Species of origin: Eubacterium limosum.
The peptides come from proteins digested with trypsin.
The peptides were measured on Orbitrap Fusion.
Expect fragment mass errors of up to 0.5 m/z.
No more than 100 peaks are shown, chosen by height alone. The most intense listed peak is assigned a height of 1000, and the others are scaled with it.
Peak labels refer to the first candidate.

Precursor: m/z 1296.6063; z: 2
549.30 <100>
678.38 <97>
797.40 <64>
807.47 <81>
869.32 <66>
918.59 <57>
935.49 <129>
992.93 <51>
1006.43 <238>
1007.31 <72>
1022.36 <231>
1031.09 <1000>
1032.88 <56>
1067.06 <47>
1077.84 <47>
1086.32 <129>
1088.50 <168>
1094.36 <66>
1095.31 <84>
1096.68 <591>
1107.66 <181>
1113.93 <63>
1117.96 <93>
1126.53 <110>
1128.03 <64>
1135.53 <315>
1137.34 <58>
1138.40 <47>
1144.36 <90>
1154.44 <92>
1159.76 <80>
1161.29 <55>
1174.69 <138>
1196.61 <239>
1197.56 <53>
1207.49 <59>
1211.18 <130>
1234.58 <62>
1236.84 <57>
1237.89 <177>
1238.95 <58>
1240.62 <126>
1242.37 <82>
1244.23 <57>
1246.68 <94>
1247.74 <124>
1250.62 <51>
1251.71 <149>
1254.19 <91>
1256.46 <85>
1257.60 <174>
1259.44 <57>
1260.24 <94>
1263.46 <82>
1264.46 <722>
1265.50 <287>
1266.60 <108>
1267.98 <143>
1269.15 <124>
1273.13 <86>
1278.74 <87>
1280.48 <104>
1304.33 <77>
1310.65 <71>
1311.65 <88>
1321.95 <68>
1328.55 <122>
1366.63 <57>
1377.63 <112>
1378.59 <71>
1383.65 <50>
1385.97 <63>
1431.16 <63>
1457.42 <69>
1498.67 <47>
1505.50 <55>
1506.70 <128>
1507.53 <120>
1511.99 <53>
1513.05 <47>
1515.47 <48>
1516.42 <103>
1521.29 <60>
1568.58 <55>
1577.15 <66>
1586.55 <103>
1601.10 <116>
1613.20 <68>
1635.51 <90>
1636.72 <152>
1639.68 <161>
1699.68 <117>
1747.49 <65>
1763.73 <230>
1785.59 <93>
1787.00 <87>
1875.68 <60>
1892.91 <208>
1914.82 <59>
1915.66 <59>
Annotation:
549.30	y5
678.38	y6
807.47	y7
935.49	y8
1006.43	y9
1007.31	y9+i
1031.09	y18(2+)
1086.32	b10
1096.68	y19(2+)
1135.53	y10
1196.61	y21(2+)
1264.46	y11
1265.50	y11+i
1310.65	b12-18
1311.65	b12-17
1328.55	b12
1377.63	y12
1378.59	y12+i
1457.42	b13
1506.70	y13
1507.53	y13+i
1568.58	b14-18
1586.55	b14
1635.51	y14
1639.68	b15-18
1763.73	y15
1785.59	b16
1892.91	y16
1914.82	b17
1915.66	b17+i
Proposed peptide: TVAEMPAEQEEIEEAQEEGVVFK
How sure: very high, 99%
Alternatives: -
Mods: none
Theoretical neutral mass: 2591.1949 Da
Bonds covered: 15 of 22
Measured neutral mass: 2591.198 Da